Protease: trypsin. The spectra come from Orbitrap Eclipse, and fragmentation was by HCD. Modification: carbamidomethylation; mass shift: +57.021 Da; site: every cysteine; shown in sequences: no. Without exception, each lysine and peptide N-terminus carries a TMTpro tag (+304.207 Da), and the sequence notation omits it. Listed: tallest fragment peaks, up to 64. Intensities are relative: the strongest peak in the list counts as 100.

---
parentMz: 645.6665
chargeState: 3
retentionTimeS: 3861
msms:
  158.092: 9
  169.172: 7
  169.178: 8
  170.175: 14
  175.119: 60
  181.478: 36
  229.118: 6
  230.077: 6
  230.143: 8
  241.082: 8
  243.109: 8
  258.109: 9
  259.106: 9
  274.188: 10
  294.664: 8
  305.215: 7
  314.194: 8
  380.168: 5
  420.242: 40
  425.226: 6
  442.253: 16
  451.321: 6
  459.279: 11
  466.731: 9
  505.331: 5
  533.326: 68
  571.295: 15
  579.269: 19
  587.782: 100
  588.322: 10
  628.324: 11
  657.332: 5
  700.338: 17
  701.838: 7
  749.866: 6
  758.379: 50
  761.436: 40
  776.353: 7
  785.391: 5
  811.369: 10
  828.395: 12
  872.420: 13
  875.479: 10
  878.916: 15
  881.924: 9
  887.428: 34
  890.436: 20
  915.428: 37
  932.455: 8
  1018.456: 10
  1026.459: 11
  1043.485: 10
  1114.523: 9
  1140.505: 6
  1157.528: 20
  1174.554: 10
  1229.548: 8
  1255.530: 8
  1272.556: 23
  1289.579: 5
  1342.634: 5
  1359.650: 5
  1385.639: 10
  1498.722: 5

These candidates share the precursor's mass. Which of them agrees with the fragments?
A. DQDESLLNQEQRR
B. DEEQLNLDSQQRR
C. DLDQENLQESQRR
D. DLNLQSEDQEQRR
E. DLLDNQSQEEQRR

E
A count of matched b and y ions gives 7 for A, 5 for B, 7 for C, 9 for D and 16 for E.

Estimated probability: 99%
Fragment matches: y1 at 175.119, y3 at 459.279, y3^2 at 230.143, y4 at 588.322, y4^2 at 294.664, y7 at 932.455, y7^2 at 466.731, y9 at 1174.554, y9^2 at 587.782, y10 at 1289.579, y11^2 at 701.838, y12^2 at 758.379, b1 at 420.242, b2 at 533.326, b4 at 761.436, b5 at 875.479, y1-NH3 at 158.092, y2-NH3 at 314.194, y3-NH3 at 442.253, y4-NH3 at 571.295, y5-NH3 at 700.338, y6-NH3 at 828.395, y7-NH3 at 915.428, y8-NH3 at 1043.485, y9-NH3 at 1157.528, y9-NH3^2 at 579.269, y10-NH3 at 1272.556, y11-NH3 at 1385.639, y12-NH3 at 1498.722, y12-NH3^2 at 749.866, b12-NH3^2 at 872.420, a2 at 505.331, int. LD at 229.118, int. DN at 230.077, int. NQ at 243.109, int. QE at 258.109, tag ion at 305.215